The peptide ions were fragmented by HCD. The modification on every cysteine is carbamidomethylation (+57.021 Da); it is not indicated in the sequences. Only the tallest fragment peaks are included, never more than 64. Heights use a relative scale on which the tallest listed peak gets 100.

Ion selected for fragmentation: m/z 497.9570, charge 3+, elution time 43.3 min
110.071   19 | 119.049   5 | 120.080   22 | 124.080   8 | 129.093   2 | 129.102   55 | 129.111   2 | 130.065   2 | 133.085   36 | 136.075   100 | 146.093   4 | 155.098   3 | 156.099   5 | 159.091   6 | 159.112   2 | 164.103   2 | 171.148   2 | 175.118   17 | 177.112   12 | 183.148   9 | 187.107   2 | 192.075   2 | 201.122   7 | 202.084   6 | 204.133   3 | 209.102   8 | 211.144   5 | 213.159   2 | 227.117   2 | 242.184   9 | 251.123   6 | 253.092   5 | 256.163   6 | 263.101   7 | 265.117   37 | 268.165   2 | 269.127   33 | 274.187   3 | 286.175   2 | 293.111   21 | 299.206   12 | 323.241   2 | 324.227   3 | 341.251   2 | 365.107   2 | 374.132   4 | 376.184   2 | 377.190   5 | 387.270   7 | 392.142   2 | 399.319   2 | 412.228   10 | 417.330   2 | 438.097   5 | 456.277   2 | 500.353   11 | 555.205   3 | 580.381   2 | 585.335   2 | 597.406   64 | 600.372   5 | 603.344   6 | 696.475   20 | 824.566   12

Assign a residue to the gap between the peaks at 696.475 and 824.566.
Gap of 128.091 observed, consistent with residue mass 128.095 for lysine (K).

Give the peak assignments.
y1 175.118, y2 274.187, y3 387.270, y4 500.353, y5 597.406, y5^2 299.206, y6 696.475, y7 824.566, y10^2 600.372, b2 293.111, b4 555.205, y5-NH3 580.381, a2 265.117, int(PL-CO) 183.148, int(PL) 211.144, int(LV) 213.159, int(IK) 242.184, int(FD) 263.101, int(PLL) 324.227, int(IKV) 341.251, int(EFD-H2O) 374.132, int(FDI) 376.184, int(EFD) 392.142, int(DIKV) 456.277, F immonium 120.080, R immonium 129.111, Y immonium 136.075

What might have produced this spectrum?
YEFDIKVPLLVR 99%